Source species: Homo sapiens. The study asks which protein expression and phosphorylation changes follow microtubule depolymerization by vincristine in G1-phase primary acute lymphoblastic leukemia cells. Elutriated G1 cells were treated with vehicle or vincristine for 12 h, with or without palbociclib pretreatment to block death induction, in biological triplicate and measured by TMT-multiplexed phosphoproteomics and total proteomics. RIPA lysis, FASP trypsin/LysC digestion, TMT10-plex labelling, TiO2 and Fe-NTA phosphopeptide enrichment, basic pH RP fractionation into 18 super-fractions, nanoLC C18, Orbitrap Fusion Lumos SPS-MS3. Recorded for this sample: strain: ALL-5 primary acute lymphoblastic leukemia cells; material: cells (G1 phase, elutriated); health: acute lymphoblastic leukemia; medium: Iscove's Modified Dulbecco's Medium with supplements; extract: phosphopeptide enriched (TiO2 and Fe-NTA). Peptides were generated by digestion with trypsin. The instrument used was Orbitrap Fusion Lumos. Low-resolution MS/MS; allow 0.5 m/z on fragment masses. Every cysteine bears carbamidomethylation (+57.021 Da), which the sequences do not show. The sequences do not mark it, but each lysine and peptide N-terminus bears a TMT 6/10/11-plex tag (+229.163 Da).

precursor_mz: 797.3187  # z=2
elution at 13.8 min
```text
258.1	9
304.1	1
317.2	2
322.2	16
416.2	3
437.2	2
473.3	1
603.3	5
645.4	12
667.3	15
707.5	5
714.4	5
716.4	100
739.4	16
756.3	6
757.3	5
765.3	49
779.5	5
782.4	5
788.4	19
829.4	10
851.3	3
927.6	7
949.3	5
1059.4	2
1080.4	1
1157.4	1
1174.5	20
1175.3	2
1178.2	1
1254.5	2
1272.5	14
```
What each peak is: 304.1 y2-18 | 317.2 b1 | 322.2 y2 | 416.2 b2 | 437.2 y3 | 473.3 b3 | 645.4 b5 | 667.3 y5 | 714.4 b6-98 | 765.3 y6-17 | 782.4 y6 | 788.4 precursor-18^2 | 829.4 b7-98 | 851.3 y7-98 | 927.6 b7 | 949.3 y7 | 1059.4 b9-98 | 1080.4 y10-98 | 1157.4 b9 | 1174.5 b10-98 | 1175.3 b10-98 isotope | 1254.5 b10-18 | 1272.5 b10
ID: SVGGDS[Phospho]DTEDM[Oxidation]R - near certain, 99%
Mods: phosphorylation on S6 and oxidation on M11
Molecular formula: C55[13C]4H98N16[15N]O30PS
Bonds covered: 8 of 11
Source protein: Protein TASOR (TASOR, Q9UK61)
Location: 694-705
Residues whose order the peaks leave open: G4-D5, T8-E9, M11-R12